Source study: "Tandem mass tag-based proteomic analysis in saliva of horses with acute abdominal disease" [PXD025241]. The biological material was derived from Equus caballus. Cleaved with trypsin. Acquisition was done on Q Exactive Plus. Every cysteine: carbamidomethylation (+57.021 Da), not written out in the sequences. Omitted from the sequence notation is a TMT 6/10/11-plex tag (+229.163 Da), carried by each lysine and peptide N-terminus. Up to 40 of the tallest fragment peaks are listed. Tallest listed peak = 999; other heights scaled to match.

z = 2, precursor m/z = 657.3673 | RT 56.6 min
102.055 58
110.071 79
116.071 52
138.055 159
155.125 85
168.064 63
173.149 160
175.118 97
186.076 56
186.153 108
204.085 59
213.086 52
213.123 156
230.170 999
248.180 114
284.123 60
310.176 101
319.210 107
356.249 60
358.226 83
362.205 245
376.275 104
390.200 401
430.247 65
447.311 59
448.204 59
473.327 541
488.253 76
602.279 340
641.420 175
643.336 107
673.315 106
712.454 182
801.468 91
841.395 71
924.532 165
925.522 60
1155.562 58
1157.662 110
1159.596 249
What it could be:
1) CPDAPAPK: 98%
PTMs: only the fixed ones
Calculated mass: 1312.7215 Da
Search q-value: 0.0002
Termini: one end was not made by the enzyme
Peak assignments: 230.17: intact tag | 284.12: int(PDA) | 362.21: a1 | 376.28: y1 | 390.20: b1 | 473.33: y2 | 602.28: b3 | 641.42: y4 | 673.32: b4 | 712.45: y5 | 924.53: y7